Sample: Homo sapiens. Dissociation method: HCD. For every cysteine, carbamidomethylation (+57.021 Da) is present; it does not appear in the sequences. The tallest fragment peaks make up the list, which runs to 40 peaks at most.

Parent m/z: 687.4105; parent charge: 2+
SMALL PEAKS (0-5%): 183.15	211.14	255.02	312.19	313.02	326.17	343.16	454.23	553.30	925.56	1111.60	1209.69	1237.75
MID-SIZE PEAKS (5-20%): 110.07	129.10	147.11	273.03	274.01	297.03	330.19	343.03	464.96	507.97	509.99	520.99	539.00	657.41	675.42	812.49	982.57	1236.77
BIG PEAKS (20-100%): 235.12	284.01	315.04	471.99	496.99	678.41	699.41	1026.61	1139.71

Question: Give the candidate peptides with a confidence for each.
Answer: HPLTILPIDQVK (confident)

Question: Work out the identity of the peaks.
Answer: precursor-18^2 = 678.41, b2 = 235.12, y6 = 699.41, y9 = 1026.61, y10 = 1139.71, b3-18 = 330.19, b9-18 = 982.57, H immonium = 110.07, b6 = 675.42, y7 = 812.49, b6-18 = 657.41, y11 = 1236.77, y1-18 = 129.10, y1 = 147.11, internal PLT = 312.19, b11-18 = 1209.69, internal DQV = 343.16, internal PIDQ = 454.23, internal PIDQV = 553.30, internal PL-28 = 183.15, b10-17 = 1111.60, internal PID = 326.17, y8 = 925.56, internal PL = 211.14

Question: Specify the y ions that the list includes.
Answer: y1, y6, y7, y8, y9, y10 and y11.